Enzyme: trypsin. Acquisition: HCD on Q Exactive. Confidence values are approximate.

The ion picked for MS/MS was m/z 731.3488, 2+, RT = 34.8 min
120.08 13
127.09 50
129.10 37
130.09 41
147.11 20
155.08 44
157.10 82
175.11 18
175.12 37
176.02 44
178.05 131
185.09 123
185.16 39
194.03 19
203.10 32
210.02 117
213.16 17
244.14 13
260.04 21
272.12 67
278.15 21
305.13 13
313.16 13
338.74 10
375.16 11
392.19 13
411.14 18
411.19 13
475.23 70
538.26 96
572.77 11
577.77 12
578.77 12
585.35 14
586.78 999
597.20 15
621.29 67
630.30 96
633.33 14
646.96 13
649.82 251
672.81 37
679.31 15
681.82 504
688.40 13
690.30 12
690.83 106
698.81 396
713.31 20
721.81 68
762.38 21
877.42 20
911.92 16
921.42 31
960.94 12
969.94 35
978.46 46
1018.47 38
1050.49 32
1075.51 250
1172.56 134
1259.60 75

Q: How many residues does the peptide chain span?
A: Peptide length = 13 residues.

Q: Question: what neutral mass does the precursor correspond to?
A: With 1.00728 as the proton mass, (m/z − 1.00728) × 2 = 1460.683 Da.

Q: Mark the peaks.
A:
y1-H2O: 129.10
y1-NH3: 130.09
y1: 147.11
a2: 175.11
b2-H2O: 185.09
b2: 203.10
b3-H2O: 272.12
y2: 278.15
y3: 392.19
internal PPTD: 411.19
y9^2: 538.26
y10-H2O^2: 577.77
y10^2: 586.78
y11-H2O^2: 621.29
y11^2: 630.30
y5: 633.33
y6: 762.38
y7: 877.42
y8: 978.46
y9: 1075.51
y10: 1172.56
y11: 1259.60

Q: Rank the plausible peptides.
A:
  TTSPPTDEQLNMK 0.99

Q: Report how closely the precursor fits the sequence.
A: Theoretical m/z = 731.3481, thus error = +0.9 ppm.